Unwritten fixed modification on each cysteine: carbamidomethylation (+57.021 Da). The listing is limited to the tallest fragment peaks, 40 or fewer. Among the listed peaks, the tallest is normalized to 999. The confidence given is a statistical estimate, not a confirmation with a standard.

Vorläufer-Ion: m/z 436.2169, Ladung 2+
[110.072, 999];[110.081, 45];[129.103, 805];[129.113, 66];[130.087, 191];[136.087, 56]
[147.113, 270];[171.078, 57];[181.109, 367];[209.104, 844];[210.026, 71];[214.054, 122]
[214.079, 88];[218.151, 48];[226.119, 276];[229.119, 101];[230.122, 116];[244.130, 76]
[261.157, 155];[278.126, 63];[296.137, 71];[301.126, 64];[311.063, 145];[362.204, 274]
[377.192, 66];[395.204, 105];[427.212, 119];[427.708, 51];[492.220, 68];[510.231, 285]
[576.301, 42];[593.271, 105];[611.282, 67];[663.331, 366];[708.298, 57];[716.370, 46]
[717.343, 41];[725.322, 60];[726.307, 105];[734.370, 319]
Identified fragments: [(110.07, "Imm-H"), (129.10, "y1-H2O"), (130.09, "y1-NH3"), (147.11, "y1"), (181.11, "a2"), (209.10, "b2"), (244.13, "y2-NH3"), (261.16, "y2"), (278.13, "b3-H2O"), (296.14, "b3"), (362.20, "y3"), (377.19, "b4-H2O"), (395.20, "b4"), (427.21, "precursor-H2O 2+"), (427.71, "precursor-NH3 2+"), (492.22, "b5-H2O"), (510.23, "b5"), (576.30, "y5"), (593.27, "b6-H2O"), (611.28, "b6"), (663.33, "y6"), (708.30, "b7-NH3"), (717.34, "y7-NH3"), (725.32, "b7"), (734.37, "y7")]
Putative peptide: HASVDTNK 0.99
Formula: C35H58N12O14
Calculated mass: 870.4195 Da
Error: -0.3 ppm
Matched intensity: 81%
Backbone bonds with an ion: 7 of 7
Protein match: Beta-galactosidase-1-like protein precursor (glb1l, F1QXE8)
Species: Danio rerio
Precursor neutral mass: 870.419 Da
Stretches of unproven order: none

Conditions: The sample under study is from Danio rerio. The sample: material: gastrointestinal tract. enzyme=trypsin. Spectra from Q Exactive HF, fragmentation method HCD.